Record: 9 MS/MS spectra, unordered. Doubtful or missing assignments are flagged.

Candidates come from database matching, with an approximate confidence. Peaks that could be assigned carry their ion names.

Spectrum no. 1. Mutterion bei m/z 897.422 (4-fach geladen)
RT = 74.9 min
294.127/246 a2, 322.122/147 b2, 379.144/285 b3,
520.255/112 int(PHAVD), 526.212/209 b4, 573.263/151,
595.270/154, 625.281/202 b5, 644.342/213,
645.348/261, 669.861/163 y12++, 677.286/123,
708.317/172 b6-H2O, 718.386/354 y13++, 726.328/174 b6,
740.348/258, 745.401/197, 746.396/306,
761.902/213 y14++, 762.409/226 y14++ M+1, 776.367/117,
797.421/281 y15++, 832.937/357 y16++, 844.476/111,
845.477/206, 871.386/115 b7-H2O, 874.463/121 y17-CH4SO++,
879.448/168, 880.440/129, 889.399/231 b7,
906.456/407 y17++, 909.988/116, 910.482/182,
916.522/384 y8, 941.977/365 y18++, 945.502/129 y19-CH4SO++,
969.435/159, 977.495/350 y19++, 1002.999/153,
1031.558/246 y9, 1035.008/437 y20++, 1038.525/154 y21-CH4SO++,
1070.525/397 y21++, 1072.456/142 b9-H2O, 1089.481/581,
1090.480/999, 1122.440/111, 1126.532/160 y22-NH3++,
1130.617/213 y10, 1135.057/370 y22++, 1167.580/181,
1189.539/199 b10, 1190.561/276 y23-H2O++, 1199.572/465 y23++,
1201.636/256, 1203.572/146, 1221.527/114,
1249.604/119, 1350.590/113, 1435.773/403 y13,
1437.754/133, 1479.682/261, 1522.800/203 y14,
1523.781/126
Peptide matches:
1. C(+71.04)FGFVTYSNVEEADAAM(+15.99)AASPHAVDGNTVELKR (confidence 0.75)

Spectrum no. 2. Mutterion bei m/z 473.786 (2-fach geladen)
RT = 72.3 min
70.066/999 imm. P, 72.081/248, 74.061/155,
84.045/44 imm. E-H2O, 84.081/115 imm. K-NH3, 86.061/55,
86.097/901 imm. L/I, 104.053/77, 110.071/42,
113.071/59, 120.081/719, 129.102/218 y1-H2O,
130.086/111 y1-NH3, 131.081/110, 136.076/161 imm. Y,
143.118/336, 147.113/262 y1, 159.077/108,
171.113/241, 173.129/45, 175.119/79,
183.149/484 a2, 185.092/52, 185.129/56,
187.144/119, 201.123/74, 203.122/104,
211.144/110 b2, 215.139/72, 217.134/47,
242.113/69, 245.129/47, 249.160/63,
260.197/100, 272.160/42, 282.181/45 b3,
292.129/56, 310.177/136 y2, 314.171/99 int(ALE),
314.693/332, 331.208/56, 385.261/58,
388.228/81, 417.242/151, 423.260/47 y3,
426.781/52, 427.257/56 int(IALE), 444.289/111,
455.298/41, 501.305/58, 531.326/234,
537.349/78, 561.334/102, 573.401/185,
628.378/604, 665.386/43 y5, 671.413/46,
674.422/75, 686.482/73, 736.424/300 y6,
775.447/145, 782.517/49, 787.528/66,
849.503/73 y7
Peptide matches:
1. PIALELYK (confidence 0.85)
Modified residues: none
Formula: C46H75N9O12
Bonds covered: 6 of 7

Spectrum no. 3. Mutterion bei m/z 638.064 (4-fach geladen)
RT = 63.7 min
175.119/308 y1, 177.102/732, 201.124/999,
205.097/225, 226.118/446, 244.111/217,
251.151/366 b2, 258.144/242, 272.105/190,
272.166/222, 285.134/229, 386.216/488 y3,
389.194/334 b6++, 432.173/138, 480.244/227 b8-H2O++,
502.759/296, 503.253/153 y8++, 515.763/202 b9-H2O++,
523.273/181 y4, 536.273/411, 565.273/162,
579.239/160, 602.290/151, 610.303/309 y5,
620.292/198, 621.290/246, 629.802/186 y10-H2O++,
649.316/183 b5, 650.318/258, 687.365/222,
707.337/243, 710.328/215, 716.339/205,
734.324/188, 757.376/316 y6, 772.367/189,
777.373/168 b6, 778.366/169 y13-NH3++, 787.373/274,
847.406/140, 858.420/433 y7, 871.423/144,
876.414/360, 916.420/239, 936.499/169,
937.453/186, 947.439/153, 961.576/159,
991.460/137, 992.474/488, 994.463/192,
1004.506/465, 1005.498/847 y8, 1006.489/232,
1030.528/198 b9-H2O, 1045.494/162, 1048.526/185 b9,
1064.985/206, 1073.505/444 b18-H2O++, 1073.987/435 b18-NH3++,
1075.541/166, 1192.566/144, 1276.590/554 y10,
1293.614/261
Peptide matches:
1. LHNFHQLSAPQPC(+71.04)FTFSHPNR (confidence 0.75)

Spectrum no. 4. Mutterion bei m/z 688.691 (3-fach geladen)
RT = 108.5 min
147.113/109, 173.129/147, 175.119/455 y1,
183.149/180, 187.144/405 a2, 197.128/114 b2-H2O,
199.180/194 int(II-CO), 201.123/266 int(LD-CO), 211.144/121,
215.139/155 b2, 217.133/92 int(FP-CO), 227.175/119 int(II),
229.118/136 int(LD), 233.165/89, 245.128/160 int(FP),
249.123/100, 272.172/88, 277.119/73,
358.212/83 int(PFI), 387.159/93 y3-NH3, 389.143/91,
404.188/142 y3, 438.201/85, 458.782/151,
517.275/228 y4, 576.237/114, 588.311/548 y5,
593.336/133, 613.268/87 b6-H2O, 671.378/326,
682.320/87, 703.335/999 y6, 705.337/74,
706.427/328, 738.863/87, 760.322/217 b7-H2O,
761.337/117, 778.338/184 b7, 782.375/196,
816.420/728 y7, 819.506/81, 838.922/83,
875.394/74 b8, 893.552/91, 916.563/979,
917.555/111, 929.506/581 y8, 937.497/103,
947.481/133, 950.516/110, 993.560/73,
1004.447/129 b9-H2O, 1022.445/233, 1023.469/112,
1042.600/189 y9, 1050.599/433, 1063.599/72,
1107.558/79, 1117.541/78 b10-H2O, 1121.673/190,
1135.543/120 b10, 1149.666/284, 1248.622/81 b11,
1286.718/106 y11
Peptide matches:
1. TLD(-18.01)DGFFPFIILDAINDR (confidence 0.40)
2. TLDD(-18.01)GFFPFIILDAINDR (confidence 0.40)

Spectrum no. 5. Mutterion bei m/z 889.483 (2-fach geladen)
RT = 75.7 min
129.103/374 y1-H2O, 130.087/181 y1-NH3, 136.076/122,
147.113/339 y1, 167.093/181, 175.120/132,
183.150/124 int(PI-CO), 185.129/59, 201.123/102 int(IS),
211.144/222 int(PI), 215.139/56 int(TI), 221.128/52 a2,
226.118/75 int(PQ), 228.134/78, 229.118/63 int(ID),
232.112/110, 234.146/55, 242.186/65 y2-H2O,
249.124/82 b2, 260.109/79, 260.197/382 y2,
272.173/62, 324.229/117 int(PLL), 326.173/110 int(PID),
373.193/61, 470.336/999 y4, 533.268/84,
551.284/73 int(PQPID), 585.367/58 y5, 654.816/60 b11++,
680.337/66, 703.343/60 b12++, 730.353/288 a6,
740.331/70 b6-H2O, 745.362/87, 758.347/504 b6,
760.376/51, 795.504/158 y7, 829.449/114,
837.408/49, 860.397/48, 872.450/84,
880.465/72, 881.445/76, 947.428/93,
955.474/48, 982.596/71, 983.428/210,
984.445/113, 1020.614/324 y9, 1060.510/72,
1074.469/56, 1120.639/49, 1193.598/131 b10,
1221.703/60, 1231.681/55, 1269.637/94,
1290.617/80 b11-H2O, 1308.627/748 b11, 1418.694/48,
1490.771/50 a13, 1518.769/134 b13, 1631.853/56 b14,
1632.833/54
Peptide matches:
1. FTISDH(+57.02)PQPIDPLLK (confidence 0.55)
2. FTISD(+57.02)HPQPIDPLLK (confidence 0.10)

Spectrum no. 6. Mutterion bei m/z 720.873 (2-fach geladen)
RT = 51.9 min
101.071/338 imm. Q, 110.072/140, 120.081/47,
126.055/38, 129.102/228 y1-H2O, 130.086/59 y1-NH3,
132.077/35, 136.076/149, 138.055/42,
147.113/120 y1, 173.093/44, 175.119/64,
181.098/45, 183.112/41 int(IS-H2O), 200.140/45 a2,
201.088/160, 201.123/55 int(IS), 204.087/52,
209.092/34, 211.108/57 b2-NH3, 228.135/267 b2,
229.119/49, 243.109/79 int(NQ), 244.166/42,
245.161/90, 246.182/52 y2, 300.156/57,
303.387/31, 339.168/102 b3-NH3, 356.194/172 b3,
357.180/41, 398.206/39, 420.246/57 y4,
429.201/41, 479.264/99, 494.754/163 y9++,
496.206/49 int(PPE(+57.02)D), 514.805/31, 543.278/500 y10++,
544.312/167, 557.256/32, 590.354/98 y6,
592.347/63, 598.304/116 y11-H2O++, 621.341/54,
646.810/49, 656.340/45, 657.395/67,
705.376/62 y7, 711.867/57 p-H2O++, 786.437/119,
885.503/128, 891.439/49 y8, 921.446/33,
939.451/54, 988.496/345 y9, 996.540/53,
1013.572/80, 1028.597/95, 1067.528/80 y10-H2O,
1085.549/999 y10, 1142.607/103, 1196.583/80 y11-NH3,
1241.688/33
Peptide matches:
1. LNQPPE(+57.02)DGISSVK (confidence 0.70)

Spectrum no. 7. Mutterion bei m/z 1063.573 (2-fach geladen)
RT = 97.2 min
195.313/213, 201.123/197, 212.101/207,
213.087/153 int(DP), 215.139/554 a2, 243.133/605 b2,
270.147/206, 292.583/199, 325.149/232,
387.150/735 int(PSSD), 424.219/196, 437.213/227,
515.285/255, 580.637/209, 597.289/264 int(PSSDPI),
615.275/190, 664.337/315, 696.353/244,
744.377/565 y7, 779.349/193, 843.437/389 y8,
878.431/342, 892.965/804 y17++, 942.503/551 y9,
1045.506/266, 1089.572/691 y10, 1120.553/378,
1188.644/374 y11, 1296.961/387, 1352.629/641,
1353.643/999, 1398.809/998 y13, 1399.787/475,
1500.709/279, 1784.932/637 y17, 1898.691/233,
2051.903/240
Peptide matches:
1. ELVPSSDPIVFVVGAFAH(+57.02)GK (confidence 0.35)

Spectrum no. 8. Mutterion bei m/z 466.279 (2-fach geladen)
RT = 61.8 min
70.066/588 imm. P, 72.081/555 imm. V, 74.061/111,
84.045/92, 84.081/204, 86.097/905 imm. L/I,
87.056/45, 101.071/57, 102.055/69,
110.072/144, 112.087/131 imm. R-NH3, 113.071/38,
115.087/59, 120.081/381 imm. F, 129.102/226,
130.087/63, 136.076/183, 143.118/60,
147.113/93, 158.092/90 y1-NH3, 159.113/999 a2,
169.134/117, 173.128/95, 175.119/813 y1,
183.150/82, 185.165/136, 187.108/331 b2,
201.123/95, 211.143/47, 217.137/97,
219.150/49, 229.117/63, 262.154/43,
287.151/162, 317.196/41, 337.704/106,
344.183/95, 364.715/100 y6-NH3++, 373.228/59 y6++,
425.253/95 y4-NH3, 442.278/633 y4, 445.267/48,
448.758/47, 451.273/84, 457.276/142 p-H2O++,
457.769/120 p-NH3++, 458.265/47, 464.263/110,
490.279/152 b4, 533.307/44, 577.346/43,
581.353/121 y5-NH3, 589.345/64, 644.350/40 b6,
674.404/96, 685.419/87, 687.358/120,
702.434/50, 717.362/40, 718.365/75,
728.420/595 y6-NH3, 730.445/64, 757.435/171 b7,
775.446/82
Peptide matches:
1. SVFRPGLR (confidence 0.90)
Modified residues: none
Formula: C42H70N14O10
Bonds covered: 4 of 7
Specificity: one end was not made by the enzyme

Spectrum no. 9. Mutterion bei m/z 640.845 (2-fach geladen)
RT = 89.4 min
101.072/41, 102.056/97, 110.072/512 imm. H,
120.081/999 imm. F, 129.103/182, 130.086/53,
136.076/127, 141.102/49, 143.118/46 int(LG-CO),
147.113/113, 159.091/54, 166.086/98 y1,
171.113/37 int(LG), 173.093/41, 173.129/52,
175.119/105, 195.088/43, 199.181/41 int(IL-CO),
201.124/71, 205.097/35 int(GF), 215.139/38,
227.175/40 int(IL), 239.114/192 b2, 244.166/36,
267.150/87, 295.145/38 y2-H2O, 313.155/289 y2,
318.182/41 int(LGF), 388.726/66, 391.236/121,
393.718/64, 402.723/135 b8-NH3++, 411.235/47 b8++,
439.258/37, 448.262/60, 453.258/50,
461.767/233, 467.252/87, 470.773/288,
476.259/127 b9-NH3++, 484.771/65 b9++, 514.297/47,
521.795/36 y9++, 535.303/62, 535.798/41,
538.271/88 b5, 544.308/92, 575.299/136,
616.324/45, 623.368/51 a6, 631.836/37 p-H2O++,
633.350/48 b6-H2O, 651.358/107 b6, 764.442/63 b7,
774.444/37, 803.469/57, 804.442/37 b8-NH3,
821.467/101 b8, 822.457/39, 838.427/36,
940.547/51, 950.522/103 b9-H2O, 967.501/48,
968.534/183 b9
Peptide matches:
1. HTGGK(+57.02)ILGFFF (confidence 0.45)
2. (+57.02)-HTGGKILGFFF (confidence 0.20)
3. H(+57.02)TGGKILGFFF (confidence 0.05)

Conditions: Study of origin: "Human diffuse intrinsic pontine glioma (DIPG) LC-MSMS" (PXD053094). organism=Homo sapiens. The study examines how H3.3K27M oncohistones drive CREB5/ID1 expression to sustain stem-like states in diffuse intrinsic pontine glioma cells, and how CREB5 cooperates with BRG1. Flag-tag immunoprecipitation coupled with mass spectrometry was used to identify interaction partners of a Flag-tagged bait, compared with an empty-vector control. Sample conditions: material: anti-Flag immunoprecipitate from whole-cell lysate; extract: Flag affinity pull-down, SDS-PAGE gel bands. Enzyme: trypsin. Spectra from Q Exactive HF, fragmentation method HCD.